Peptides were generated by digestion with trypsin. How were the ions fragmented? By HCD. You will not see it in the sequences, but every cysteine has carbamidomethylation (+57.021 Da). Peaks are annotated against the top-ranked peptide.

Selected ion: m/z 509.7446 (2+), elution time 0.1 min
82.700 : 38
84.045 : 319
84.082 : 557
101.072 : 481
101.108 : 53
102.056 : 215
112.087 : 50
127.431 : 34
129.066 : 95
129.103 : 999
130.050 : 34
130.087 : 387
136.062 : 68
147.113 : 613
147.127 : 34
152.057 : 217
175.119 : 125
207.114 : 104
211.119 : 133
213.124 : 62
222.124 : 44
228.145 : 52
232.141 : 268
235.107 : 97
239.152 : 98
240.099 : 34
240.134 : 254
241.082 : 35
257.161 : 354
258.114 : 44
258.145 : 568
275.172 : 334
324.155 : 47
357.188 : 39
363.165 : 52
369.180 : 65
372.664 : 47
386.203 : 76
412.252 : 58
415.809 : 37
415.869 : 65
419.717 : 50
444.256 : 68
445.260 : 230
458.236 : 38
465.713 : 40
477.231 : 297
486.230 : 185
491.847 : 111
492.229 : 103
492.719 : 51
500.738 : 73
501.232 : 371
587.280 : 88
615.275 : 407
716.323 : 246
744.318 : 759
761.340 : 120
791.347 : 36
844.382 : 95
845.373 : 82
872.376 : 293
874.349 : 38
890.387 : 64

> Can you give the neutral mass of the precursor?
It is 1017.475 Da, since (m/z − 1.00728) × 2 gives that value.

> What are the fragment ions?
84.045 imm. E-H2O, 84.082 imm. K-NH3, 101.072 imm. Q, 101.108 imm. K, 102.056 imm. E, 112.087 imm. R-NH3, 129.103 y1-H2O, 130.087 y1-NH3, 147.113 y1, 211.119 b2-NH3, 228.145 b2, 235.107 b4-NH3++, 257.161 y2-H2O, 258.145 y2-NH3, 275.172 y2, 357.188 b3, 372.664 b6++, 386.203 y3-H2O, 458.236 a4, 465.713 y7-NH3++, 486.230 b4, 500.738 prec-H2O++, 501.232 prec-NH3++, 587.280 a5, 615.275 b5, 716.323 a6, 744.318 b6, 791.347 y6, 844.382 a7, 872.376 b7

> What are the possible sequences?
AREEEEQK
ID confidence: very strong
Runners-up: none

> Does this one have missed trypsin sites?
1 missed, following R2.

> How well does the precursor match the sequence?
The m/z should be 509.7436 in theory, so the error is +1.9 ppm.